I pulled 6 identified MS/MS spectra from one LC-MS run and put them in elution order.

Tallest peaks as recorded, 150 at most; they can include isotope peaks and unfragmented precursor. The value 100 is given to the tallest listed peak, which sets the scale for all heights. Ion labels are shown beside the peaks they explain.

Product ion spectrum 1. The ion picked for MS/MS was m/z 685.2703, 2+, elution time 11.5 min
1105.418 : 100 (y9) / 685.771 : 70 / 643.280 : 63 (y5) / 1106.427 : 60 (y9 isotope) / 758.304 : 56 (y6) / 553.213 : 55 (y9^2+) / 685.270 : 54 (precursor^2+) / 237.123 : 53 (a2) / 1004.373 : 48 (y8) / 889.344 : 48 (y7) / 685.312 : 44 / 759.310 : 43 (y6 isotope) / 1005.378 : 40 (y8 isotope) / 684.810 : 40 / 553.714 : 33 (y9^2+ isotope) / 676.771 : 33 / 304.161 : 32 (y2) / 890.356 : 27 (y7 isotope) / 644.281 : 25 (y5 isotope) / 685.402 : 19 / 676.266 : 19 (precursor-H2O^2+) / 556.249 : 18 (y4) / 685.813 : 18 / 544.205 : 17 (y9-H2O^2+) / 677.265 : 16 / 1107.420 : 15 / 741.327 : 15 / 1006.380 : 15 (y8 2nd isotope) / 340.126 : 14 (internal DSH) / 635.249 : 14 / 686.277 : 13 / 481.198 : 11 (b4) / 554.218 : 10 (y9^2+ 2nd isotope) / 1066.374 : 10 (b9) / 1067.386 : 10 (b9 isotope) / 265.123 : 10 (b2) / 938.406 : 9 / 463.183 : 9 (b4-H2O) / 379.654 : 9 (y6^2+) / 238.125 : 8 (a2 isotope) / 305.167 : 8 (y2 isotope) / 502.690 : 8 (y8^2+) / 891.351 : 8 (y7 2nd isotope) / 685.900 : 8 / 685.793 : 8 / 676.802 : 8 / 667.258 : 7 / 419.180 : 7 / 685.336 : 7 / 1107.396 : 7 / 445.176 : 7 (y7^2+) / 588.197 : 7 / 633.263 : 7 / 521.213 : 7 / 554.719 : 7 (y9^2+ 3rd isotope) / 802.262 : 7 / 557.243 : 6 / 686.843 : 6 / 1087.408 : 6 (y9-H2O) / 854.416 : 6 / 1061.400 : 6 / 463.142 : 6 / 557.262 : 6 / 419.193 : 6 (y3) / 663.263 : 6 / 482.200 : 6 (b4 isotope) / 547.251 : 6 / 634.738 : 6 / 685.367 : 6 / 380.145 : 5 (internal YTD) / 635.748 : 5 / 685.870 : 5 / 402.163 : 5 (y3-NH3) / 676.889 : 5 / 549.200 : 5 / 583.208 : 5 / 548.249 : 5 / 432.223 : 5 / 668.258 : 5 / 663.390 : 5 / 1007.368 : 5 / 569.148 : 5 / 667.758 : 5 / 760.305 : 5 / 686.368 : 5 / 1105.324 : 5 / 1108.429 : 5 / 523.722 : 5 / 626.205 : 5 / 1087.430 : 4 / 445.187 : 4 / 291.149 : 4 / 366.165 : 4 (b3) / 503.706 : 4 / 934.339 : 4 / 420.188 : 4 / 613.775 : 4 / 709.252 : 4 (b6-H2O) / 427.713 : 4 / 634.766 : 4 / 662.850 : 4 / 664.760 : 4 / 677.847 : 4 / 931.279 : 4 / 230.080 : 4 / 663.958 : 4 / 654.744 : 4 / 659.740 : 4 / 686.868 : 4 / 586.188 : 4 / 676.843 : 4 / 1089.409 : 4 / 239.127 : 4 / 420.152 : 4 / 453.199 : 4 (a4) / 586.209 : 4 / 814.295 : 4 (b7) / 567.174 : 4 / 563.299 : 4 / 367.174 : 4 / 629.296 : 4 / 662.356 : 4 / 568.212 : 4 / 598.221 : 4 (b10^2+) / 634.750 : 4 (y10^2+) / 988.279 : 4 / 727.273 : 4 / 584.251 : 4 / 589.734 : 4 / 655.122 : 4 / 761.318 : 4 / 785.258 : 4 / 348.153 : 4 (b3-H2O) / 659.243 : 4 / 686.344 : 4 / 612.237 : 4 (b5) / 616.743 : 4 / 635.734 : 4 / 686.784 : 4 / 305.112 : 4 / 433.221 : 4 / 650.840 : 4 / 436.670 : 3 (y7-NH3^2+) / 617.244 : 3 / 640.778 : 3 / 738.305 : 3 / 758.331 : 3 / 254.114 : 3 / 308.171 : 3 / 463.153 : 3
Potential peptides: {"TYTDMDSHDER": "99%"}
Theoretical neutral mass: 1368.5252 Da
Precursor error: +0.6 ppm
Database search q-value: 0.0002

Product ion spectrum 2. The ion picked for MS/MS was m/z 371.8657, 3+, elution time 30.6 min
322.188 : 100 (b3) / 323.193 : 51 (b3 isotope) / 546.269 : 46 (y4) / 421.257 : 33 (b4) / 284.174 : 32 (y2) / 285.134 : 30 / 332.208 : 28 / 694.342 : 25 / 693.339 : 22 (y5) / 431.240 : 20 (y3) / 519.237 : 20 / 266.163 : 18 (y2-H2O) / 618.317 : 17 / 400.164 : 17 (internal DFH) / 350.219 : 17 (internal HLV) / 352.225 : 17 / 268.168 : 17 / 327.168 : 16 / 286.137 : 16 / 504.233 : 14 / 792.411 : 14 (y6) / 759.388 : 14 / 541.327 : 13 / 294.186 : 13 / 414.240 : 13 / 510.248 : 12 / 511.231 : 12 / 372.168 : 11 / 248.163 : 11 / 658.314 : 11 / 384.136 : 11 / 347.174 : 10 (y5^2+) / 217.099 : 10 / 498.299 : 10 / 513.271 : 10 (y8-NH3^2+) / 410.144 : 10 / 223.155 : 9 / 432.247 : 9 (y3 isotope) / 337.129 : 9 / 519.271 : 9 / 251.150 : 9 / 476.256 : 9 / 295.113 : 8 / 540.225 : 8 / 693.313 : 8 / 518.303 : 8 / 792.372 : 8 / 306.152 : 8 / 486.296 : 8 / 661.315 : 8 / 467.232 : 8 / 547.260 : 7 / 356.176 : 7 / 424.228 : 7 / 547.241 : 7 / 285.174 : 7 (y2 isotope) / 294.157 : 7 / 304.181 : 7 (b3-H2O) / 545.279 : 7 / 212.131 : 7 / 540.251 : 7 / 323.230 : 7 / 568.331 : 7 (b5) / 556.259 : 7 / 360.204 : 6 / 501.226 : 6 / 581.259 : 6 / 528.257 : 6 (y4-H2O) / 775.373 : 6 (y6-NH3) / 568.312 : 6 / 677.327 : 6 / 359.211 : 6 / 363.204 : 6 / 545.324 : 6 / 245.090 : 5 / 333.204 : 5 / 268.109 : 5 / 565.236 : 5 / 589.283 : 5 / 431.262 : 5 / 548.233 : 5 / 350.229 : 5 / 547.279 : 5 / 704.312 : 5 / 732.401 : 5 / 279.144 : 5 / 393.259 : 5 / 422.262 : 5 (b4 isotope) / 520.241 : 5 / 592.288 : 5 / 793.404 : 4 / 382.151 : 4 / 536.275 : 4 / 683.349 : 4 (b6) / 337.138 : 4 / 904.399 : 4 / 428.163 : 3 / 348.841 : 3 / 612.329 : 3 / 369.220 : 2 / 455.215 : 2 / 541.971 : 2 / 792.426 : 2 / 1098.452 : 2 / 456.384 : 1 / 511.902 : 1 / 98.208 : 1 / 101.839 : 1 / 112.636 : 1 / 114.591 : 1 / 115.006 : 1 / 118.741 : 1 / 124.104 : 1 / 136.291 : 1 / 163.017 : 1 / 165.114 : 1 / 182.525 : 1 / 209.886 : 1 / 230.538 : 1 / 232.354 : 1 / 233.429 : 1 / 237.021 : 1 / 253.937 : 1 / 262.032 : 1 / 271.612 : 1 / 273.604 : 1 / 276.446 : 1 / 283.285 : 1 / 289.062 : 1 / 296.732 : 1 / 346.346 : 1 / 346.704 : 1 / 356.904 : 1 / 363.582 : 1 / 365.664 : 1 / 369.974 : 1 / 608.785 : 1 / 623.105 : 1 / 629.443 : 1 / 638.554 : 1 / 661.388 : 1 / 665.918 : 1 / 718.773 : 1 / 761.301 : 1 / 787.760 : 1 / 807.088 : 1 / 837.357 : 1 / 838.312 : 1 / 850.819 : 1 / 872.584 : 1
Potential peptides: {"AHLVFDFHK": "98%"}
Theoretical neutral mass: 1112.5767 Da
Precursor error: -1.3 ppm
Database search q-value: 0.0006

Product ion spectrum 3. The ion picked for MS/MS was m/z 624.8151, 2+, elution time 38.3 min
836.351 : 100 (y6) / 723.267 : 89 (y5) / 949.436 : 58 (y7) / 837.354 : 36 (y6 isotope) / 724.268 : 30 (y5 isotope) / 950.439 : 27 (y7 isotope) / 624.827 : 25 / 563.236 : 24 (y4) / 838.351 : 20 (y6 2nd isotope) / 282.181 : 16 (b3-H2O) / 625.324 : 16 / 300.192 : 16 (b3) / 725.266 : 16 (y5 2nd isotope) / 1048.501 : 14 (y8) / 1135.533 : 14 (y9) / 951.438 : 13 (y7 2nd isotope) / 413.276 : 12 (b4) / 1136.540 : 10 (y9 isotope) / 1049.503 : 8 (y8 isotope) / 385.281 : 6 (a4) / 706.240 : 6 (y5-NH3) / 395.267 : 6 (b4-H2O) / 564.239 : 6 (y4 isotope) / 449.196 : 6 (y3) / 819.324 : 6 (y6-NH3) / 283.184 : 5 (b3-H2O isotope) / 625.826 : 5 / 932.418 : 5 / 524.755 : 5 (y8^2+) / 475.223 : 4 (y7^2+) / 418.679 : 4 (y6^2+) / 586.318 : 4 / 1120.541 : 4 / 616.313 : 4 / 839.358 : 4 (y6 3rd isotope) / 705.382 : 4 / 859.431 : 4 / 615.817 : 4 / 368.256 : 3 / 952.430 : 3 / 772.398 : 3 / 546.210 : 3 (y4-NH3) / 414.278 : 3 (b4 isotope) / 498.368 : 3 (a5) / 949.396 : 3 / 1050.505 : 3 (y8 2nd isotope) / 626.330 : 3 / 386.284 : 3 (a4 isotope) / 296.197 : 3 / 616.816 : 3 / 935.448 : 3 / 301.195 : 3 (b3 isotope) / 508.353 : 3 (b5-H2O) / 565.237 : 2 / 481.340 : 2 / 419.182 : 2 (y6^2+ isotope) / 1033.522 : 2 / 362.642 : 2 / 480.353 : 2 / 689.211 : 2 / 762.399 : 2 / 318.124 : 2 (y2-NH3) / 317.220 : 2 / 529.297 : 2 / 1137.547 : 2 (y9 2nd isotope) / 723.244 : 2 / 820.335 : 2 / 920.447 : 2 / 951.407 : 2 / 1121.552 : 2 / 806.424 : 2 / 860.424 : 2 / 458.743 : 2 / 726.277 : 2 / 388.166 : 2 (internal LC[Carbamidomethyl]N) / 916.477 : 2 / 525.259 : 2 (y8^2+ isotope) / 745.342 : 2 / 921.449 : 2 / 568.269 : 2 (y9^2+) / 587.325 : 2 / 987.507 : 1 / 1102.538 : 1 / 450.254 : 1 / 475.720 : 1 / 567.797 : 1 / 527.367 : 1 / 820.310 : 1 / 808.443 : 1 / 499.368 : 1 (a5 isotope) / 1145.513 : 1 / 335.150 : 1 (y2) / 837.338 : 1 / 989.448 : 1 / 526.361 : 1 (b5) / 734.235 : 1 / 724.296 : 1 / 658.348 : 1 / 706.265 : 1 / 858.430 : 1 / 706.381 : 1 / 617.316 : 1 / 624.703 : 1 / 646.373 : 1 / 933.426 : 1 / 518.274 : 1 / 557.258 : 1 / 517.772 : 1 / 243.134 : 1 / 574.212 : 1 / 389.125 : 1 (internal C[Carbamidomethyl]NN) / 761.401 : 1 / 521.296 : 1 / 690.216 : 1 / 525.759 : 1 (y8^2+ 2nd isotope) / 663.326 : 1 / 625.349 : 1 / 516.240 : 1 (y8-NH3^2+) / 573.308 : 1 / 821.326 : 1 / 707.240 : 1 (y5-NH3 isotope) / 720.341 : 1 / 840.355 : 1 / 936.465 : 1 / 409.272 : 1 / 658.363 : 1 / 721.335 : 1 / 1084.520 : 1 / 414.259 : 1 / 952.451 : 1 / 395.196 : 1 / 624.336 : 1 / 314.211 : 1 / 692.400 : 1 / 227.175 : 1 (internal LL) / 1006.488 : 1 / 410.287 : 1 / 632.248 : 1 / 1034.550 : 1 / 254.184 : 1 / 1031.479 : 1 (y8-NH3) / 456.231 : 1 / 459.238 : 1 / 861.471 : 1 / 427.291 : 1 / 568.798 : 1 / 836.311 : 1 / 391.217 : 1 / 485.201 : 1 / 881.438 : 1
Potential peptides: {"LSVLLC[Carbamidomethyl]NNC[Carbamidomethyl]R": "99%"}
Theoretical neutral mass: 1247.6115 Da
Precursor error: +3.3 ppm
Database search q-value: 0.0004

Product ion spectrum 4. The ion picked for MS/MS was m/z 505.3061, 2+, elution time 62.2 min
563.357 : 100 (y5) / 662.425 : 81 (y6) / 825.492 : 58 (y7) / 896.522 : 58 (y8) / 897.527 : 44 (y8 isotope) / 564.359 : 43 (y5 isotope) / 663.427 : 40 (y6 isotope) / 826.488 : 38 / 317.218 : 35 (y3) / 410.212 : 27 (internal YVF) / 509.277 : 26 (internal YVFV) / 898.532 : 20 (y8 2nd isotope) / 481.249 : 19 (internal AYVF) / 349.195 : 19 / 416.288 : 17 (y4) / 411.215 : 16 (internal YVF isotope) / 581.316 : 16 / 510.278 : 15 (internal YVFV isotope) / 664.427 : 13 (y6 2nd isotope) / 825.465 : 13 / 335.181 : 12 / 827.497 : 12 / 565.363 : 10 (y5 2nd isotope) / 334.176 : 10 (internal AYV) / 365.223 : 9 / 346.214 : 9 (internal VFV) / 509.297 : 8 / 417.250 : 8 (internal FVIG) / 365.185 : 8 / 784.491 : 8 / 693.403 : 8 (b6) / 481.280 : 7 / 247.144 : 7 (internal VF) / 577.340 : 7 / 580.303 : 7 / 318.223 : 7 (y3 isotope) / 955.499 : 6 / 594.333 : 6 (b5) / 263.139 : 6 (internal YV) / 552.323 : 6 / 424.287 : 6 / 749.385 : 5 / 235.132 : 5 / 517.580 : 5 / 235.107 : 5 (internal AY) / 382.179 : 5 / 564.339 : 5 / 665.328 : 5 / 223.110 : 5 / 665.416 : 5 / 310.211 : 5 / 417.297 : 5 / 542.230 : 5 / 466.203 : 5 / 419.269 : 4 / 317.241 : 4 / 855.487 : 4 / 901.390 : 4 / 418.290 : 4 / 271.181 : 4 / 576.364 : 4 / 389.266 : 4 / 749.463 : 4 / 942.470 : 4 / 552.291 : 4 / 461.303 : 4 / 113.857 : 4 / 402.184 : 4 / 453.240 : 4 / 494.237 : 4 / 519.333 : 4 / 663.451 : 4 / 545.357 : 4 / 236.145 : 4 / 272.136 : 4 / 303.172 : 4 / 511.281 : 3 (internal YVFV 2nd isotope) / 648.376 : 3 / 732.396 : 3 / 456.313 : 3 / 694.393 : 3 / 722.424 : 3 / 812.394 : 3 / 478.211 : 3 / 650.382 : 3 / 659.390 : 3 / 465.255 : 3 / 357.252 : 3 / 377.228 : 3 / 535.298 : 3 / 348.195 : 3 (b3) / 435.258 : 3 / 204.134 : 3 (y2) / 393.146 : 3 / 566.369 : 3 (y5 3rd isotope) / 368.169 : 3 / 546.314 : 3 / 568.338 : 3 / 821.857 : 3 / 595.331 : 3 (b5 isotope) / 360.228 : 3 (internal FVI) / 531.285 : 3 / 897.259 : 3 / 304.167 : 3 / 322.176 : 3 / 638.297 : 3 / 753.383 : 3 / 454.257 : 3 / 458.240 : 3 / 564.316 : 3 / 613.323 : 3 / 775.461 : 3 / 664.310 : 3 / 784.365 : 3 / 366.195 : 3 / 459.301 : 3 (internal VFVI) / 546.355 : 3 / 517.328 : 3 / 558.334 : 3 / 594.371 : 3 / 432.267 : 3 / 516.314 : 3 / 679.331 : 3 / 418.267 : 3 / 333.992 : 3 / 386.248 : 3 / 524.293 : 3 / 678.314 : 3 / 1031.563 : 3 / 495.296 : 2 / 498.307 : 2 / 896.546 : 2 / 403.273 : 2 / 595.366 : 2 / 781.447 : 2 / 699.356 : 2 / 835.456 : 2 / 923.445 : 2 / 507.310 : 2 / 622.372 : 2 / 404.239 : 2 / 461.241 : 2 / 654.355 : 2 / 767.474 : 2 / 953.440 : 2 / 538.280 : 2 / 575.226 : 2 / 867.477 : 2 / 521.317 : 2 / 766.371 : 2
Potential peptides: {"LAYVFVIGK": "99%"}
Theoretical neutral mass: 1008.6008 Da
Precursor error: -3.1 ppm
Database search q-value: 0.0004

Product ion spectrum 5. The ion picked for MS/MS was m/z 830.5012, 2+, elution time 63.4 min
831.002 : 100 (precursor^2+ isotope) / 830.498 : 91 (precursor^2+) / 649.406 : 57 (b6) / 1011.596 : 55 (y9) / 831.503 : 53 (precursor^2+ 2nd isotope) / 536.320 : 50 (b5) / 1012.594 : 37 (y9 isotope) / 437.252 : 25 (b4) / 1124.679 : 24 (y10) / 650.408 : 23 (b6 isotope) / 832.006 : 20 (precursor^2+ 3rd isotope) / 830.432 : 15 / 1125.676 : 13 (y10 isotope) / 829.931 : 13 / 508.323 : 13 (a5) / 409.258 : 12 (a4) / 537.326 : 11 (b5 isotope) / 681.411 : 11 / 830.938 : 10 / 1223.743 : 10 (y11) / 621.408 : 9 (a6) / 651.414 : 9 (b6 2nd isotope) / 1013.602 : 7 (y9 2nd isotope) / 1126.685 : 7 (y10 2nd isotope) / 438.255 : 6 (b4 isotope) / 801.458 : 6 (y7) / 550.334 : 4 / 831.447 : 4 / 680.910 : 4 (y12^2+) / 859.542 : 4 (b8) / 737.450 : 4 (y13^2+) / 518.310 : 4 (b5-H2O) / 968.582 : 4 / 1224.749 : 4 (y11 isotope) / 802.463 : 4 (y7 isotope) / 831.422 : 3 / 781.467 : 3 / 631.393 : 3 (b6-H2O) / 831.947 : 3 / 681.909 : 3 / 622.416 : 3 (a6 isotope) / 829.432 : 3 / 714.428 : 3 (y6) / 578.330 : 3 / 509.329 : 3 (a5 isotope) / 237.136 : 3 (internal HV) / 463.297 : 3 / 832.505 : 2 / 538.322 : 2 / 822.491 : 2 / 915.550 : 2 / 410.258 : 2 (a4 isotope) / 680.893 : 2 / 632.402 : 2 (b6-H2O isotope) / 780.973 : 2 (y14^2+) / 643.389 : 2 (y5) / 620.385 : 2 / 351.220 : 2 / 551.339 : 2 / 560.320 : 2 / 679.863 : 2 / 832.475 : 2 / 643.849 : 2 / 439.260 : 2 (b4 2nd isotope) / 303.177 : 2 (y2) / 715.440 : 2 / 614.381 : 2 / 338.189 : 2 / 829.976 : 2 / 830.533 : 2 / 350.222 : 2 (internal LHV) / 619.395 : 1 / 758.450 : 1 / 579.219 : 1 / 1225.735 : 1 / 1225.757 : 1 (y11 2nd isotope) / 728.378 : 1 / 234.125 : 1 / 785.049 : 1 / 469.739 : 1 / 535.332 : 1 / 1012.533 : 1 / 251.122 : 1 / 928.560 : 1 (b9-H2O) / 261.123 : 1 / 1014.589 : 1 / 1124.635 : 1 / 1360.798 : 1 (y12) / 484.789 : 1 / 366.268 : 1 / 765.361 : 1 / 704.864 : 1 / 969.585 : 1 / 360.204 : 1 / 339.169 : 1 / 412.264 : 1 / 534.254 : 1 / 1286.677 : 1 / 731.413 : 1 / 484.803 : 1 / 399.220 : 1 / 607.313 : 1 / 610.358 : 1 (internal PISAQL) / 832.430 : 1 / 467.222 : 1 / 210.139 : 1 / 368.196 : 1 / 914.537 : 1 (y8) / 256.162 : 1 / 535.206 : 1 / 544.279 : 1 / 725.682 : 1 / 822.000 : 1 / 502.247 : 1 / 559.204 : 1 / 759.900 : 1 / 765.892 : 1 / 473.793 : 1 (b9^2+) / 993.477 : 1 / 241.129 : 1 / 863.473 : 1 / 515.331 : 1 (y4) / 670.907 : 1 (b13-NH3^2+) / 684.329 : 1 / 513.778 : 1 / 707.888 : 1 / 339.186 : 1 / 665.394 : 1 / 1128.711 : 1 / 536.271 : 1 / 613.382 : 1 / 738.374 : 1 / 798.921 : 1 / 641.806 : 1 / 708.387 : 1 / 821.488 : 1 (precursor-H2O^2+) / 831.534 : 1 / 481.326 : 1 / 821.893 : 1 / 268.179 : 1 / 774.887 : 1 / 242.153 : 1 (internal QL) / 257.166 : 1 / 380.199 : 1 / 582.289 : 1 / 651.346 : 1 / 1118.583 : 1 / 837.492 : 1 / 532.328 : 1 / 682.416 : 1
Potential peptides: {"VSLHVLPISAQLVQR": "99%"}
Theoretical neutral mass: 1658.9832 Da
Precursor error: +2.8 ppm
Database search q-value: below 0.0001

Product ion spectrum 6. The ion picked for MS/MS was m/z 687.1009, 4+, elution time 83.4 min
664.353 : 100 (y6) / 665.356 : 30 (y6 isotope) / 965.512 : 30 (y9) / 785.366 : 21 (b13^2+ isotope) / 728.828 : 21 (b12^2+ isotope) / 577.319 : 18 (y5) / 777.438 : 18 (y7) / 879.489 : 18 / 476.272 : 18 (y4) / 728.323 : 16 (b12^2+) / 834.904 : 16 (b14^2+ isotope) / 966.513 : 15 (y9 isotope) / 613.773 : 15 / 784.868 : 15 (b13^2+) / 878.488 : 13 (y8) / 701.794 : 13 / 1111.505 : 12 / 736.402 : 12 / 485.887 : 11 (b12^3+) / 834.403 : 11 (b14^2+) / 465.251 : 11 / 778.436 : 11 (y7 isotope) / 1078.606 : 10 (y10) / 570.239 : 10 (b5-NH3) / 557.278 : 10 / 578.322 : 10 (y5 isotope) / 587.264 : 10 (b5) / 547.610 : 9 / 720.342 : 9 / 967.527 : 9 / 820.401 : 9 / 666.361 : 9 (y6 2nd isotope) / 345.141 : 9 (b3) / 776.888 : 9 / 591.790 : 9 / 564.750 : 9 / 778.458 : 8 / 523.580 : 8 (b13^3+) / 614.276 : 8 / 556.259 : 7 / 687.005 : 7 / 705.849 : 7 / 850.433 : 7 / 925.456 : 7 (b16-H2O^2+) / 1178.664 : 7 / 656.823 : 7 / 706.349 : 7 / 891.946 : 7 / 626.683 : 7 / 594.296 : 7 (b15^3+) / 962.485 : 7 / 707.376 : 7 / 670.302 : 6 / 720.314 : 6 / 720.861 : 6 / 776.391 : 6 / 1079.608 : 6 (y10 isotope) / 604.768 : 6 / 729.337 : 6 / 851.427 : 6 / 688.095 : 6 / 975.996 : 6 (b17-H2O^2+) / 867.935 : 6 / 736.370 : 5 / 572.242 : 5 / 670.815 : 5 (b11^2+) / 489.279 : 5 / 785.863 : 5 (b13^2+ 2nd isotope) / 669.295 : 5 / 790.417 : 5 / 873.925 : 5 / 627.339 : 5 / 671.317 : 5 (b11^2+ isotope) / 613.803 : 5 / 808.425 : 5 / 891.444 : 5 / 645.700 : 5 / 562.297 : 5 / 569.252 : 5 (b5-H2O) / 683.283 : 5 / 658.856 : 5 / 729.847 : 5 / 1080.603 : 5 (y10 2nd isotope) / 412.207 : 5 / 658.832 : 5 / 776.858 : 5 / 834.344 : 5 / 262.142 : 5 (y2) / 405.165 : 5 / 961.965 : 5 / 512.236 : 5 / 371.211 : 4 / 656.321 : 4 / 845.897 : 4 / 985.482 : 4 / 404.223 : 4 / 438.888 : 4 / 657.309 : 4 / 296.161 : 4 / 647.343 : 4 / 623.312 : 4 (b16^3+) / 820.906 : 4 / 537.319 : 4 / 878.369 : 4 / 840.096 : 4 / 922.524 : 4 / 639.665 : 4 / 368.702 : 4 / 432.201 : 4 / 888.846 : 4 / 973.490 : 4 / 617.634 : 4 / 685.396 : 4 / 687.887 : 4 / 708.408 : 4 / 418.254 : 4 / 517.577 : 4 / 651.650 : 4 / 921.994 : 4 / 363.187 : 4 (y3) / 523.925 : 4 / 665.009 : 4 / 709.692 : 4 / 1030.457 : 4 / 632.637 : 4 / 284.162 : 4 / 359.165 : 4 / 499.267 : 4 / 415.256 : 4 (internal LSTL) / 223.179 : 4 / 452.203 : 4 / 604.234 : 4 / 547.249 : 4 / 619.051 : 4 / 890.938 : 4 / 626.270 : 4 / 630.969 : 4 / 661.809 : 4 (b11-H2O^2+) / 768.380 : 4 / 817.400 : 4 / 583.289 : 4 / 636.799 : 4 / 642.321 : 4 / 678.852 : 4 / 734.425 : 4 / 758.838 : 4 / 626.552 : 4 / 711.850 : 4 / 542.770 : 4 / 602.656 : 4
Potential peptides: {"TQDLEMDLKEHDLVLSTLSTITDK": "99%"}
Theoretical neutral mass: 2744.3790 Da
Precursor error: -1.6 ppm
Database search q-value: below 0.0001

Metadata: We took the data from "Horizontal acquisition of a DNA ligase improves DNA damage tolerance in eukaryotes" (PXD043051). Species: Adineta vaga. Sample details: material: whole animal soluble protein extract. The protein sample was treated with trypsin for digestion. The spectra were recorded on timsTOF Pro.